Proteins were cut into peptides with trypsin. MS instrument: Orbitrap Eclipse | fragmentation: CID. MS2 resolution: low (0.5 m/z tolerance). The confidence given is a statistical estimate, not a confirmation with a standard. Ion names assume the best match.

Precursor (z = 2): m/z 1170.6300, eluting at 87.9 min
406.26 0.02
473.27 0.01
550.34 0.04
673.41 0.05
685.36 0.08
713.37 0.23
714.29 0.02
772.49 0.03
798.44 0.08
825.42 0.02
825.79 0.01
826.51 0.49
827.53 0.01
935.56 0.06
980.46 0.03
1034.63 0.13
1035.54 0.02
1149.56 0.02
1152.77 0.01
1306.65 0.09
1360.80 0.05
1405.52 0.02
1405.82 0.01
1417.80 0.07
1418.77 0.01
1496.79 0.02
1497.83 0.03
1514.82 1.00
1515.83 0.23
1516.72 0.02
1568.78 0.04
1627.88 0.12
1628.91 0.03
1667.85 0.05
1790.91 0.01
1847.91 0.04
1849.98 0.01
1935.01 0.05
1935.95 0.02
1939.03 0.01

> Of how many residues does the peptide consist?
Its length is 19 residues.

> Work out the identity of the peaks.
b1 at 406.26; y4 at 473.27; b3 at 550.34; y6 at 673.41; a4 at 685.36; b4 at 713.37; b4 isotope at 714.29; y7 at 772.49; a5 at 798.44; b5 at 826.51; b5 isotope at 827.53; y8 at 935.56; b7 at 980.46; y9 at 1034.63; y9 isotope at 1035.54; b10 at 1306.65; y12 at 1360.80; b11 at 1405.82; y13 at 1417.80; y13 isotope at 1418.77; y14-H2O at 1496.79; y14-NH3 at 1497.83; y14 at 1514.82; y14 isotope at 1515.83; b12 at 1568.78; y15 at 1627.88; y15 isotope at 1628.91; b13 at 1667.85; y17 at 1847.91; b15-H2O at 1849.98; y18 at 1935.01; y18 isotope at 1935.95; b16 at 1939.03

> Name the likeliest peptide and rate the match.
(tmtpro)-TSGYLPGPNDVYVSLAQVR
Reliability: confident

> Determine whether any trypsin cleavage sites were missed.
The peptide contains none.

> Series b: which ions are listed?
b1, b3, b4, b5, b7, b10, b11, b12, b13 and b16.

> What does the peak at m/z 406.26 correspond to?
The peak at m/z 406.26 comes from b1, that is, the first residue (T), charge 1+.